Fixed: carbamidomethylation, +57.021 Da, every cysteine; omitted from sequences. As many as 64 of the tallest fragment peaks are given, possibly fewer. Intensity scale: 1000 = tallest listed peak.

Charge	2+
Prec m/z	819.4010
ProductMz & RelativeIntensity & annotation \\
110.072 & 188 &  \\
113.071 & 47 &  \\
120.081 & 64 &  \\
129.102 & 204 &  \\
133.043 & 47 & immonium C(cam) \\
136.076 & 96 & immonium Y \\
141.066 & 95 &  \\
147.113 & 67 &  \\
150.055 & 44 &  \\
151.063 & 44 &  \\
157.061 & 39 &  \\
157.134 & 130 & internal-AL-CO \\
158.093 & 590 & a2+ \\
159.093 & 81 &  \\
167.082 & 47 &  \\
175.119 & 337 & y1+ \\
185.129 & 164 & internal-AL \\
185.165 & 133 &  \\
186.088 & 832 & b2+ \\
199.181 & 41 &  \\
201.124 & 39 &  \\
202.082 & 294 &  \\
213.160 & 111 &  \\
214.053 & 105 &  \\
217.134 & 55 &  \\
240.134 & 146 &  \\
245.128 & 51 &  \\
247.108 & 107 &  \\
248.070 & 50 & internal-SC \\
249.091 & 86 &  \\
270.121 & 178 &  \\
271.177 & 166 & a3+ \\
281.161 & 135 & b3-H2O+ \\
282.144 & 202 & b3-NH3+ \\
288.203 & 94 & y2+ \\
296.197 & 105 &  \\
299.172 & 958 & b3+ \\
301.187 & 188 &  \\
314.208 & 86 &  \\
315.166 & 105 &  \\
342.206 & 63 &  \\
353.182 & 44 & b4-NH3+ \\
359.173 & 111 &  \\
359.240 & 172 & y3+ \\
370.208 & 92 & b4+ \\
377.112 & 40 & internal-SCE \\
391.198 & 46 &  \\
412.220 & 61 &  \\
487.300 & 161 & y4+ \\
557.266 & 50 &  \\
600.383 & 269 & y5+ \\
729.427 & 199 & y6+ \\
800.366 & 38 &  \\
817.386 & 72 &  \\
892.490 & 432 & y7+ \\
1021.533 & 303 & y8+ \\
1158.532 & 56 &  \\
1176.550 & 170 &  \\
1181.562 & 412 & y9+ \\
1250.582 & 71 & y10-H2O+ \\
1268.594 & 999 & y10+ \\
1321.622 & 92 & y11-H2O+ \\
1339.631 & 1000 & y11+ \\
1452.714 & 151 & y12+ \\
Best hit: NALASCEYELQALR, probability 0.99
Mods: only the fixed ones | Calculated mass: 1636.7879 Da | Bond coverage: 12 of 13 | Measured neutral mass: 1636.787 Da

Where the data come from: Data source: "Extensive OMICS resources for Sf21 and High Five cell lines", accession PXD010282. The study's record names Spodoptera frugiperda and Trichoplusia ni. Sample details: strain: Sf21; material: cells; extract: tryptic peptides, high pH reversed-phase prefractionated; method: MaxQuant Andromeda peak list, HCD FTMS. Digestion: trypsin. Note that fragments of known charge are reported as if singly charged.